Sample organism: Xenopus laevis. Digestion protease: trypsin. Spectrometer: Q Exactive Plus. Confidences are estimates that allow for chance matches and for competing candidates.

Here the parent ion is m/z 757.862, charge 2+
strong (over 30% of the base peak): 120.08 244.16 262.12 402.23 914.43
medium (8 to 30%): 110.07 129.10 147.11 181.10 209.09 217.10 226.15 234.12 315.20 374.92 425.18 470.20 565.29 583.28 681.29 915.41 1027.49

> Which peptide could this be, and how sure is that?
{"EPFNLDAYYSAPK": 0.99}

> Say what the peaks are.
120.08 [imm F] | 129.10 [y1-H2O] | 147.11 [y1] | 209.09 [b2-H2O] | 226.15 [y2-H2O] | 234.12 [int(FN-CO)] | 244.16 [y2] | 262.12 [int(FN)] | 315.20 [y3] | 402.23 [y4] | 470.20 [b4-H2O] | 565.29 [y5] | 583.28 [b5-H2O] | 914.43 [y8] | 1027.49 [y9]